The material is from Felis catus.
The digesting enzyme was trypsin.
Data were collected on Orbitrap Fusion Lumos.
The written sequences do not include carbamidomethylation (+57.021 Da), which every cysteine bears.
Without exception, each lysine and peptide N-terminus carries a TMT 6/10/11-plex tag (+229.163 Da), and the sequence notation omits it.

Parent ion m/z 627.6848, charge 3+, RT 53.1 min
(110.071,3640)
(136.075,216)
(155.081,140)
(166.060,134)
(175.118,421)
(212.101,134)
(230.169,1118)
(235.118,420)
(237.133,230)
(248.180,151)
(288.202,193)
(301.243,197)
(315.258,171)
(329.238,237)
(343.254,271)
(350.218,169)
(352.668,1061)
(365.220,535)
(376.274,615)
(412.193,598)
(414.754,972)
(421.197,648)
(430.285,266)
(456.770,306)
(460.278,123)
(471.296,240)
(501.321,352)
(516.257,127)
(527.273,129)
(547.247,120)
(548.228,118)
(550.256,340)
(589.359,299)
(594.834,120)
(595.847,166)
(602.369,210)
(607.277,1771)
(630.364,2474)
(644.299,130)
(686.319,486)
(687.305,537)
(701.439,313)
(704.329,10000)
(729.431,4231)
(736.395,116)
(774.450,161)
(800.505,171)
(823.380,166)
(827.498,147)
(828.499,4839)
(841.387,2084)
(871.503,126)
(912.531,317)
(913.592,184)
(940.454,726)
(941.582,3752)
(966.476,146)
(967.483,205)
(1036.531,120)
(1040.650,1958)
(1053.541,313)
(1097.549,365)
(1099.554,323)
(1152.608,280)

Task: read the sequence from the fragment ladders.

The precursor appears at m/z 627.6848 with charge 3+; its neutral mass is 1880.033 Da.

Take water plus a proton (19.018) as the start and read the y series from the C-terminus:
y1 175.118: +156.100 = R
y? 550.256: +375.138 = a stretch that the mass alone does not identify
y? 607.277: +57.021 = G
y? 704.329: +97.052 = P
y? 841.387: +137.058 = H
y? 940.454: +99.067 = V
y? 1053.541: +113.087 = L/I
y? 1152.608: +99.067 = V
The last y ion falls 728.43 short of MH+, which corresponds to a stretch that the mass alone does not identify

b fragments, read from the N-terminus, starting with one proton (1.007):
b1 329.238: +328.231 = V with the terminal +229.16
b2 430.285: +101.047 = T
b3 501.321: +71.036 = A
b4 630.364: +129.043 = E
b5 729.431: +99.067 = V
b6 828.499: +99.068 = V
b7 941.582: +113.083 = L/I
b8 1040.650: +99.068 = V

What the steps support is VTAEVVLVHPG{375.138}R; they leave the rest open. Leu and Ile weigh the same, so both are written L.

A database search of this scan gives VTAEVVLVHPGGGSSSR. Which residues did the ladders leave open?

GGSSS accounts for the 375.138 gap (calc. 375.139).
Calculated mass 1880.032 Da; observed 1880.033 Da.

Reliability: very strong
Marked peaks:
175.118,y1
550.256,y6
607.277,y7
704.329,y8
352.668,y8^2
841.387,y9
421.197,y9^2
940.454,y10
1053.541,y11
527.273,y11^2
1152.608,y12
329.238,b1
430.285,b2
501.321,b3
630.364,b4
729.431,b5
828.499,b6
941.582,b7
1040.650,b8
589.359,b9^2
686.319,y8-18
687.305,y8-17
823.380,y9-18
412.193,y9-18^2
301.243,a1
602.369,a4
701.439,a5
800.505,a6
913.592,a7
155.081,internal PG
212.101,internal PGG
235.118,internal HP
237.133,internal VH
350.218,internal LVH
110.071,immonium H
230.169,tag ion